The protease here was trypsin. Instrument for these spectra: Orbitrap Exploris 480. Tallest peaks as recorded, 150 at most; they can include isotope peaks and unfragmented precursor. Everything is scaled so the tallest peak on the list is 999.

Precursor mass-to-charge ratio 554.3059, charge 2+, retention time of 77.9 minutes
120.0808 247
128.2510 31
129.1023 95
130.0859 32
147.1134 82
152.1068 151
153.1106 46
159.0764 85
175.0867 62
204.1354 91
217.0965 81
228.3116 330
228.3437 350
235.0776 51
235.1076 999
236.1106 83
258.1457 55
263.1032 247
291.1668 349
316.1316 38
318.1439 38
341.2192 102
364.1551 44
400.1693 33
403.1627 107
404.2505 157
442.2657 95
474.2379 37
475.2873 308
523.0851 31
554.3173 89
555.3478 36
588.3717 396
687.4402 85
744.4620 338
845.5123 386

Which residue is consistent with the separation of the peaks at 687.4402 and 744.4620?
Observed 57.0218, residue mass 57.0215, matched to glycine (G).

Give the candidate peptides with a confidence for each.
1. DFTGVIAISGK: 99%

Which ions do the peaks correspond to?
[(120.0808, "immonium F"), (129.1023, "y1-H2O"), (130.0859, "y1-NH3"), (147.1134, "y1"), (159.0764, "internal TG"), (204.1354, "y2"), (235.1076, "a2"), (236.1106, "a2 13C"), (258.1457, "internal TGV"), (263.1032, "b2"), (291.1668, "y3"), (341.2192, "internal GVIA"), (364.1551, "b3"), (403.1627, "b4-H2O"), (404.2505, "y4"), (475.2873, "y5"), (588.3717, "y6"), (687.4402, "y7"), (744.4620, "y8"), (845.5123, "y9")]

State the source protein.
Chemotaxis phosphatase CheX-like domain-containing protein (NCTC10529_00113, A0AAX2J085), residues 43 to 53.

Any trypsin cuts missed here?
No.

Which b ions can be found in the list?
b2 and b3.

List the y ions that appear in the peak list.
y1, y2, y3, y4, y5, y6, y7, y8 and y9.